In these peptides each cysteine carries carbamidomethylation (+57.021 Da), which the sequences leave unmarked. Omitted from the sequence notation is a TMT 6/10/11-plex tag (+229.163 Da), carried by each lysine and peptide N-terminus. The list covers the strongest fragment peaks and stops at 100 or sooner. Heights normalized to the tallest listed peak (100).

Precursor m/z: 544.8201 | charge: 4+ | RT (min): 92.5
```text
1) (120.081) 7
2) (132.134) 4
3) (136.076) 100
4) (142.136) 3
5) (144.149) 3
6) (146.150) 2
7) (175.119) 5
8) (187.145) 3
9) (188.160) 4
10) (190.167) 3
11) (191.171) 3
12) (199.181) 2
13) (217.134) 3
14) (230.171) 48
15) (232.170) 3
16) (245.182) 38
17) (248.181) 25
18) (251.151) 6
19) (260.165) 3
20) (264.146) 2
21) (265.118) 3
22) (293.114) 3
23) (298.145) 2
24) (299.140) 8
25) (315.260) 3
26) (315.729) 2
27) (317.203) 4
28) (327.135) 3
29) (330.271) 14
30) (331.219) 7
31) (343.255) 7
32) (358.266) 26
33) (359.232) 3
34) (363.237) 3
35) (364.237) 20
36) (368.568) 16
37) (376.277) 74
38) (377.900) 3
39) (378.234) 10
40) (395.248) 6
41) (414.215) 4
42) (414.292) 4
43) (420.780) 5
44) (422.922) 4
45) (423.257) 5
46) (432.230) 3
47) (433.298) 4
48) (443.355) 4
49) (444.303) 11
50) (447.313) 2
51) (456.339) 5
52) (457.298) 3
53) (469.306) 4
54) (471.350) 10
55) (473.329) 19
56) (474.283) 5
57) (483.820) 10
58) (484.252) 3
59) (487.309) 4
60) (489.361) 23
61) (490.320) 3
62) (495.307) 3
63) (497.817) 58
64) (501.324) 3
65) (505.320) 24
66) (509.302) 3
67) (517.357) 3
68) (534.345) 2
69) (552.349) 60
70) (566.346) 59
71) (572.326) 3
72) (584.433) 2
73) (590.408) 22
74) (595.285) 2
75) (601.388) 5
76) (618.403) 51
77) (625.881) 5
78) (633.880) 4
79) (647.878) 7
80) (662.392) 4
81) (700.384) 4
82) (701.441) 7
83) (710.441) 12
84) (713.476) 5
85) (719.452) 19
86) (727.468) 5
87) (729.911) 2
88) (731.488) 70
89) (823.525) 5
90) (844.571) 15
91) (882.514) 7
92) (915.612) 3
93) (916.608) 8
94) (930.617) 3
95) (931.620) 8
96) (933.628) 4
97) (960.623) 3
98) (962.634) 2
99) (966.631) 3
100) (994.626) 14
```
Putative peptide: LIRDLPGHYYETLK
Confidence in the match: 99%
Lower-ranked matches: n/a
PTMs: only the fixed ones
Formula: C96[13C]8H164N22[15N]2O26
Monoisotopic mass: 2175.2458 Da
Precursor mass error: +2.5 ppm
Intensity explained: 53%
Bonds covered: 12 of 13
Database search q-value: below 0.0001
From protein: Rho GTPase-activating protein 23 (Arhgap23, Q69ZH9)
Location: 1016-1029
Organism: Mus musculus
Measured neutral mass: 2175.251 Da
Order not fixed by the main ion series: R3-D4
Annotated peaks:
136.076  immonium Y
230.171  whole tag
245.182  y2^2
265.118  int(YE-28)
293.114  int(YE)
299.140  int(YY-28)
315.260  a1
327.135  int(YY)
343.255  b1
358.266  y1-18
364.237  b4^2
376.277  y1
377.900  b8^3
420.780  b5^2
456.339  b2
469.306  b6^2
471.350  y2-18
489.361  y2
497.817  b7^2
566.346  b8^2
590.408  y3
647.878  b9^2
701.441  y4-18
710.441  b4-17
719.452  y4
727.468  b4
823.525  b5-17
882.514  y5
966.631  a7
994.626  b7

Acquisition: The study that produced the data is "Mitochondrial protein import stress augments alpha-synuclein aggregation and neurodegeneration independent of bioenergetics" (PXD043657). The sample analysed here came from Mus musculus. Sample details: material: spinal cord, Triton X-100 insoluble fraction; extract: 0.5% Triton X-100 insoluble fraction. Proteins were proteolysed with trypsin. Spectra were acquired on Orbitrap Fusion Lumos.